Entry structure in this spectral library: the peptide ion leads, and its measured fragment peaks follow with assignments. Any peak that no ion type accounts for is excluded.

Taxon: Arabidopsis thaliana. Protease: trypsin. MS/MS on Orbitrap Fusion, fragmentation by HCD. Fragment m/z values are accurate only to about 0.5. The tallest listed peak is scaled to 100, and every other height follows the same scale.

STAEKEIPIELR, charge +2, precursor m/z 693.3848
242.12 25 (b3-H2O) / 260.14 7 (b3) / 288.27 27 (y2) / 361.27 6 (a4) / 371.23 9 (b4-H2O or y6^2) / 389.23 11 (b4) / 417.25 4 (y3) / 499.37 19 (y8^2 or b5-H2O) / 517.21 5 (b5) / 564.00 8 (y9^2) /
599.58 22 (y10^2) / 610.31 4 (y5-NH3) / 627.40 100 (y5) / 628.43 36 (y5 iso1) / 646.28 28 (b6) / 647.48 6 (b6 iso1) / 649.94 5 (y11^2) / 684.57 29 (precursor-H2O^2) / 740.44 48 (y6) / 741.57 21 (y6 iso1) /
759.39 18 (b7) / 760.36 4 (b7 iso1) / 869.47 74 (y7) / 870.52 39 (y7 iso1) / 997.57 34 (y8) / 998.75 21 (y8 iso1) / 1098.58 7 (b10) / 1126.61 13 (y9) / 1197.71 11 (y10) / 1198.72 5 (y10 iso1)
Match probability: 99%

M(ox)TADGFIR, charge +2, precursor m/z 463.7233
221.15 16 (a2) / 231.10 8 (b2-H2O) / 249.09 21 (b2) / 270.14 9 (y2-H2O) / 271.18 10 (y2-NH3) / 288.13 19 (y2) / 302.11 4 (b3-H2O) / 320.19 7 (b3) / 435.27 11 (y3) / 436.15 4 (y3 iso1) /
492.29 87 (y4) / 493.24 36 (y4 iso1) / 590.32 7 (y5-NH3) / 607.32 70 (y5) / 608.28 33 (y5 iso1) / 661.43 4 (y6-NH3) / 678.43 100 (y6) / 679.38 34 (y6 iso1) / 779.46 36 (y7) / 780.34 21 (y7 iso1)
Match probability: 99%

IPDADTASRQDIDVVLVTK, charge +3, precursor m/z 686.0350
248.17 12 (y2) / 329.23 3 (y3-H2O) / 347.32 3 (y3) / 460.34 4 (y4) / 643.18 10 (y11^2) / 648.68 100 (y18^3) / 658.34 4 (y6) / 722.38 5 (y13^2) / 743.18 11 (a8) / 772.88 6 (y14^2) /
773.44 13 (y7) / 830.62 11 (y15^2) / 866.24 23 (y16^2) / 886.54 6 (y8) / 923.79 81 (y17^2) / 971.98 18 (y18^2)
Match probability: 99%

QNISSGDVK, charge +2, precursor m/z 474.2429
225.11 36 (b2-H2O) / 226.05 37 (b2-NH3) / 243.15 12 (b2) / 246.26 84 (y2) / 338.21 15 (b3-H2O) / 418.18 21 (y4) / 425.38 5 (b4-H2O) / 426.18 14 (b4-NH3) / 465.42 41 (precursor-H2O^2) / 505.31 31 (y5) /
506.21 5 (y5 iso1) / 559.32 14 (a6) / 592.28 100 (y6) / 593.24 31 (y6 iso1) / 684.34 59 (b7-H2O) / 685.22 11 (b7-H2O iso1) / 705.31 21 (y7) / 802.37 12 (y8-NH3) / 819.44 12 (y8) / 820.35 5 (y8 iso1)
Match probability: 99%

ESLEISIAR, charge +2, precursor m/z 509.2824
217.15 13 (b2) / 246.19 9 (y2) / 312.13 19 (b3-H2O) / 330.22 6 (b3) / 359.31 18 (y3) / 446.35 95 (y4) / 559.43 100 (y5) / 560.46 18 (y5 iso1) / 641.30 6 (b6-H2O) / 688.33 89 (y6) /
689.38 50 (y6 iso1) / 888.45 13 (y8)
Match probability: 99%